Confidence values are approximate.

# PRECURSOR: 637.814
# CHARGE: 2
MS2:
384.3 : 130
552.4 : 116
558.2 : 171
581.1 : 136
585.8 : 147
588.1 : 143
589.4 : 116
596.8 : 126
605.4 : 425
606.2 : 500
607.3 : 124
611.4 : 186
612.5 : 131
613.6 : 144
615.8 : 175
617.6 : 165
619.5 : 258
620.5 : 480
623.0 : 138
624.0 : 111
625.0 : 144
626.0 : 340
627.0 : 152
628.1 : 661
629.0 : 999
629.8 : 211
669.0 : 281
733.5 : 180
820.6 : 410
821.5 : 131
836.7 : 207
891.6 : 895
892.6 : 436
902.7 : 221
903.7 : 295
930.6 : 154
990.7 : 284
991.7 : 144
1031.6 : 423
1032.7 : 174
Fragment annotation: b4 384.3; y11++ 552.4; precursor-H2O++ 629.0; y7 733.5; y8 820.6; y8 isotope 821.5; y9 891.6; y9 isotope 892.6; b10 930.6; y10 990.7; y10 isotope 991.7; b11 1031.6; b11 isotope 1032.7
Likeliest peptide: GNLVASDDSATPK (prob. 0.99)
Monoisotopic mass: 1273.6150 Da | Cleavages seen: 7 of 12 | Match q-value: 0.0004

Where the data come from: This one is from Selaginella moellendorffii. Proteins were subjected to digestion with trypsin. Acquisition instrument: Orbitrap Fusion Lumos. Fragment m/z values are accurate only to about 0.5.